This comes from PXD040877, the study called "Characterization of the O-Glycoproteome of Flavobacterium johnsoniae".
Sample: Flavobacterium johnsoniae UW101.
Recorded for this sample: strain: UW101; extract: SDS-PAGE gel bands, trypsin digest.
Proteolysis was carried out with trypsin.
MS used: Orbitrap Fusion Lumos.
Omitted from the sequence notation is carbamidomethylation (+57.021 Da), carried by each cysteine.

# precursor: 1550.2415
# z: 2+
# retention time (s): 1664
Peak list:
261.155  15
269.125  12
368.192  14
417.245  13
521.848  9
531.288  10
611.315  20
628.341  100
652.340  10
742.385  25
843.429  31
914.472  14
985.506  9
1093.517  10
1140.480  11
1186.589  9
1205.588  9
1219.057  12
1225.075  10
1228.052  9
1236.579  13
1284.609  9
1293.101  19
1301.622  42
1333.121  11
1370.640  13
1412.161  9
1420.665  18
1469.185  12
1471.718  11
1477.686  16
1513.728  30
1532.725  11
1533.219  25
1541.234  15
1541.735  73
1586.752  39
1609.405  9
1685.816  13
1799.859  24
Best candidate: TTAQIHTNYRDGLDVNSNNAATNPNGVNK
Reliability: high
PTMs: none; Molecular formula: C127H203N43O48; Calculated monoisotopic mass: 3098.4766 Da; Precursor mass error: -2.6 ppm; Intensity explained: 80%; Bond coverage: 17 of 28; Taxon: Flavobacterium johnsoniae; Order taken from the database: T1-I5, T7-R10, G12-L13, S17-N19, N28-K29
Explained peaks:
  261.16 y2
  269.13 int. PNG
  368.19 int. PNGV
  417.25 y4
  531.29 y5
  611.32 y6-NH3
  628.34 y6
  652.34 b6
  742.39 y7
  843.43 y8
  914.47 y9
  985.51 y10
  1093.52 b20++
  1186.59 b10
  1228.05 b23-NH3++
  1236.58 b23++
  1284.61 b11-NH3
  1293.10 y24++
  1301.62 b11
  1333.12 b25-H2O++
  1370.64 b26++
  1471.72 b13
  1513.73 y15
  1541.23 p-H2O++
  1541.74 p-NH3++
  1586.75 b14
  1685.82 b15
  1799.86 b16